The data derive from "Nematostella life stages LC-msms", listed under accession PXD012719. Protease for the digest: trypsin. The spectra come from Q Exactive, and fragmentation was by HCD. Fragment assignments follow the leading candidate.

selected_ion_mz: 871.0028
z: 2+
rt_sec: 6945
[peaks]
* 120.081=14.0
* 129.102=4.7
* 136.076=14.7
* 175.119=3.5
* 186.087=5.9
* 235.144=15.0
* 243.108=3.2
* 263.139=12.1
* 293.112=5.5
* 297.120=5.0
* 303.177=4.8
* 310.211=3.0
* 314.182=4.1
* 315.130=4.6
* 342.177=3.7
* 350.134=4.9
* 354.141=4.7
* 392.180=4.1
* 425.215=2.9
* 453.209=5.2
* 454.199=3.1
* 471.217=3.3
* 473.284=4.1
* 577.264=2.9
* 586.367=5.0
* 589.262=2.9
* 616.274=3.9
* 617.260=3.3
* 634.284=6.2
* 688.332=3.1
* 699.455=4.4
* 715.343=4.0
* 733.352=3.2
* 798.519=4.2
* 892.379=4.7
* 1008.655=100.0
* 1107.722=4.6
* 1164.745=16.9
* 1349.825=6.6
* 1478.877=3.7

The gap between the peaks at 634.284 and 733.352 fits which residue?
The two peaks differ by 99.068; this matches valine (V), residue mass 99.068.

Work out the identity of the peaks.
y10 (1008.655), y12 (1164.745), a2 (235.144), imm. Y (136.076), b2 (263.139), y14 (1349.825), b6 (634.284), GQ internal (186.087), YE internal (293.112), y6 (586.367), EGQ-18 internal (297.120), YEG internal (350.134), y3 (303.177), EGQ internal (315.130), y11 (1107.722), y7 (699.455), y8 (798.519), b3 (392.180), y5 (473.284), b7-18 (715.343), b6-18 (616.274), y15 (1478.877), GQGV internal (342.177), y1 (175.119), b6-17 (617.260), b7 (733.352), GQG internal (243.108), VPI internal (310.211), b5 (577.264)

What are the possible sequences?
VYEGQGVPIVIIAVAGR
How sure: almost certain, 99%

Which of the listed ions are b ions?
b2, b3, b5, b6 and b7.

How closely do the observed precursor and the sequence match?
m/z calculated: 871.0040. Resulting error: -1.4 ppm.

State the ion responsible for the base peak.
The peak at m/z 1008.655 is y10: the last 10 residues (PIVIIAVAGR), charge 1+.